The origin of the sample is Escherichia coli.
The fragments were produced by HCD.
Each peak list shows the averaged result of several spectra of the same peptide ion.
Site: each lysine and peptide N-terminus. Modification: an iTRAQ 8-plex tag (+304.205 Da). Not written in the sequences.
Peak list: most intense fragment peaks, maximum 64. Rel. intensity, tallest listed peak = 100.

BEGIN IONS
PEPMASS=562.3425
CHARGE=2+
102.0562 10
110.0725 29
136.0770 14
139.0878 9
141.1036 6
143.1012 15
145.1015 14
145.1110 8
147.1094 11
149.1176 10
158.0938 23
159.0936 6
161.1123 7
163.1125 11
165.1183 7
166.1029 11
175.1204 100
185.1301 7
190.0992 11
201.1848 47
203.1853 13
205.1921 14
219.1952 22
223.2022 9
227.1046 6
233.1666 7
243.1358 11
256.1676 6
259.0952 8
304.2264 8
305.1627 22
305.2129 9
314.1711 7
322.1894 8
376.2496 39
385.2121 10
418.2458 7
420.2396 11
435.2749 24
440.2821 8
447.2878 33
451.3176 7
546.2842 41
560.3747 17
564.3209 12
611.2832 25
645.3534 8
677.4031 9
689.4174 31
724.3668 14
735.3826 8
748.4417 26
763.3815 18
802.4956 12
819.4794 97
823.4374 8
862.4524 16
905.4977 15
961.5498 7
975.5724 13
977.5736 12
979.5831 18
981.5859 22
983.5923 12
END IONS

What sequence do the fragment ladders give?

The precursor sits at m/z 562.3425 with charge 2+, so the neutral mass is 1122.670 Da.

y series, read from the C-terminus, beginning at water plus a proton (19.018):
y1 175.1204: +156.1026 = R
y2 322.1894: +147.0690 = F
y3 435.2749: +113.0855 = L/I
y4 564.3209: +129.0460 = E
y5 677.4031: +113.0822 = L/I
y6 748.4417: +71.0386 = A
Last y ion to whole peptide (MH+): 375.24 = A with the terminal +304.21

The b ladder begins at 1.007 (a proton) and is read from the N-terminus:
b1 376.2496: +375.2423 = A with the terminal +304.21
b2 447.2878: +71.0382 = A
b3 560.3747: +113.0869 = L/I
b4 689.4174: +129.0427 = E
b5 802.4956: +113.0782 = L/I
Subtract the last b ion from the whole peptide (MH+, less water): 303.17 = a gap, perhaps F + R

Sequence matched: AAIELFR (theoretical mass 1122.670 Da). The ladders do not distinguish L from I.

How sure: almost certain, 99%
Peak labels: 102.0562 imm. E | 158.0938 y1-NH3 | 175.1204 y1 | 305.1627 y2-NH3 | 305.2129 cleaved tag | 314.1711 internal AIE | 322.1894 y2 | 376.2496 b1 | 418.2458 y3-NH3 | 435.2749 y3 | 447.2878 b2 | 560.3747 b3 | 564.3209 y4 | 677.4031 y5 | 689.4174 b4 | 748.4417 y6 | 802.4956 b5